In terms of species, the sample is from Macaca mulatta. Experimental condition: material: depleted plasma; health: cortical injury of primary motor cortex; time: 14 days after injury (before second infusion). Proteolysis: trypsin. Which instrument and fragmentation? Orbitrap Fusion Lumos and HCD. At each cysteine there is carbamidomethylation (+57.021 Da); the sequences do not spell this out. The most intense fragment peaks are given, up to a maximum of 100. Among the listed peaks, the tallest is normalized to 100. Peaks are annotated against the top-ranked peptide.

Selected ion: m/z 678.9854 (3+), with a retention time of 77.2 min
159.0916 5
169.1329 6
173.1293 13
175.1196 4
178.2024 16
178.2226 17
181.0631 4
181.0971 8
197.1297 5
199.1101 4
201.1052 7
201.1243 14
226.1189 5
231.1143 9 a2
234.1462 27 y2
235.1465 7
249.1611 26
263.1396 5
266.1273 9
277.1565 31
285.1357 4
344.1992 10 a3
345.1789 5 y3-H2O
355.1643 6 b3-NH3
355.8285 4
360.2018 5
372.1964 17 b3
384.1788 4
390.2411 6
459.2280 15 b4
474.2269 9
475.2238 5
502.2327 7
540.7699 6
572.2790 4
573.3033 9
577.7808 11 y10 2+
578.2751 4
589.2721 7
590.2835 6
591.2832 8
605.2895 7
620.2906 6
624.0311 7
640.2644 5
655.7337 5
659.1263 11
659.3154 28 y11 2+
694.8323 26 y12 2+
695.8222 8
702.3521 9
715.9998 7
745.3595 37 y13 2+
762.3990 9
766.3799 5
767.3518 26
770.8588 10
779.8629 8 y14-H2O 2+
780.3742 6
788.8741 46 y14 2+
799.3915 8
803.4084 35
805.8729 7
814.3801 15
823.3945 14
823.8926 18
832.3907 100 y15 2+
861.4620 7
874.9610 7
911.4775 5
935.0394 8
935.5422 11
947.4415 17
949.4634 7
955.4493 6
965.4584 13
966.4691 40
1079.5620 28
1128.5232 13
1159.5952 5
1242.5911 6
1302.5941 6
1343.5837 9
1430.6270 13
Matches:
  (pyro)-QFISSTAYNREGSTFESK: strong, 90%
PTMs: cyclisation to pyroglutamate on the N-terminus
Theoretical neutral mass: 2033.9330 Da
Precursor mass error: +0.6 ppm
Bond coverage: 7 of 17
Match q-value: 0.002
Order taken from the database: Q1-I3, N9-E16, S17-K18